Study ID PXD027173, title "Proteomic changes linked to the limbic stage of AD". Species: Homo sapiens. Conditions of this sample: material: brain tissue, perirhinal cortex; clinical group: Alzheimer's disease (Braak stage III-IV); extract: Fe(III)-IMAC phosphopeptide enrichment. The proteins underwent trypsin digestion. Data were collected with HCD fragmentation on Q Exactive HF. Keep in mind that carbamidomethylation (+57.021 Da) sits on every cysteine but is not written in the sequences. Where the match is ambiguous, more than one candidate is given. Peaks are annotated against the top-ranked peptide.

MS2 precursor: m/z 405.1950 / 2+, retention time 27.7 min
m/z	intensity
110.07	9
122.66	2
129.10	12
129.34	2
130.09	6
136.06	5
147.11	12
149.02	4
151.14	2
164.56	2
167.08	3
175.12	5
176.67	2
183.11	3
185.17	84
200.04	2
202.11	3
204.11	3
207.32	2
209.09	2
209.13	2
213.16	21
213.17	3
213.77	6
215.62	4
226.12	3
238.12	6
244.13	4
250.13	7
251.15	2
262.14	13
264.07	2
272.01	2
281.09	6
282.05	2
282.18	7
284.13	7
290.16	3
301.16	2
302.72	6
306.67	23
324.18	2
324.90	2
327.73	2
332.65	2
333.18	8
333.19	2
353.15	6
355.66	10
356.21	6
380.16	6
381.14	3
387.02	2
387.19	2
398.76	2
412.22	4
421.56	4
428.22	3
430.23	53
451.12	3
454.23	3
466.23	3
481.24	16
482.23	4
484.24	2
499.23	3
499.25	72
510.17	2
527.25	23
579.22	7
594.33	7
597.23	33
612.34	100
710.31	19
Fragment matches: 147.11: y1 +K; 262.14: y2 +D; 333.18: y3 +A; 430.23: y4 +P; 215.62: y4^2+; 597.23: y5 +S[+79.9663]; 710.31: y6 +L; 355.66: y6^2+; 213.16: b2 +VL; 380.16: b3 +S[+79.9663]; 129.10: y1-H2O; 130.09: y1-NH3; 244.13: y2-H2O; 412.22: y4-H2O; 499.25: y5-H3PO4; 579.22: y5-H2O; 250.13: y5-H3PO4^2+; 612.34: y6-H3PO4; 306.67: y6-H3PO4^2+; 282.18: b3-H3PO4; 185.17: a2; 356.21: prec-H3PO4^2+; 281.09: internal LS[+79.9663]; 284.13: internal PAD; 451.12: internal S[+79.9663]PAD
ID: VLS[+79.9663]PADK (secure)
Modified residues: phosphorylation on S3
Chemical formula: C32H57N8O14P
Calculated monoisotopic mass: 808.3732 Da
Backbone bonds with an ion: 6 of 6
Protein: Hemoglobin subunit alpha (HBA1, P69905)
Position in protein: 2-8
Residues whose order the peaks leave open: none